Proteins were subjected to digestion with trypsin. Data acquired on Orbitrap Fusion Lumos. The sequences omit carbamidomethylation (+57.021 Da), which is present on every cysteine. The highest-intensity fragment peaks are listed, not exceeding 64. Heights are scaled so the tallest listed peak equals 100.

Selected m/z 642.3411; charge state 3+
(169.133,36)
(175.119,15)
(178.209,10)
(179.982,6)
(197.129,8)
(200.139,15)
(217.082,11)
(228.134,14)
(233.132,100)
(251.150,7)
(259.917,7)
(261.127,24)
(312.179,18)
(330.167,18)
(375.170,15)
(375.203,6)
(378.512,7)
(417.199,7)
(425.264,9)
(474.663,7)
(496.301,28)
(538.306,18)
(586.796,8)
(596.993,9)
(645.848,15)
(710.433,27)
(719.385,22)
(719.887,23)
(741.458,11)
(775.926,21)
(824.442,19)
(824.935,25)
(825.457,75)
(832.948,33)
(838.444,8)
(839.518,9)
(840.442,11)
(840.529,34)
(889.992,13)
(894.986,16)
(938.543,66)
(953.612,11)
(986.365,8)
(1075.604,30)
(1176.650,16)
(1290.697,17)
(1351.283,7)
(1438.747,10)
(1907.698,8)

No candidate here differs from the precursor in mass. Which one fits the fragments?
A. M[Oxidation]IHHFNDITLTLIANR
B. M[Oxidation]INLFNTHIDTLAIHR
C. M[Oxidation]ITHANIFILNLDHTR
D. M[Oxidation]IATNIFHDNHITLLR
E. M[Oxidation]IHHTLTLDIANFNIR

The peptide is M[Oxidation]INLFNTHIDTLAIHR (B).

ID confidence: 0.99
Labelled peaks: {"175.119": "y1 +R", "312.179": "y2 +H", "425.264": "y3 +I", "496.301": "y4 +A", "710.433": "y6 +TL", "825.457": "y7 +D", "938.543": "y8 +I", "1075.604": "y9 +H", "538.306": "y9++", "1176.650": "y10 +T", "1290.697": "y11 +N", "645.848": "y11++", "719.385": "y12++ +F", "775.926": "y13++ +L", "832.948": "y14++ +N", "261.127": "b2 +M[Oxidation]I", "375.170": "b3 +N", "824.442": "y14-NH3++", "197.129": "b2-CH4SO", "233.132": "a2", "200.139": "internal IN-CO", "217.082": "internal DT", "228.134": "internal IN", "251.150": "internal HI", "330.167": "internal IDT", "375.203": "internal NLF", "719.887": "y12++ M+1"}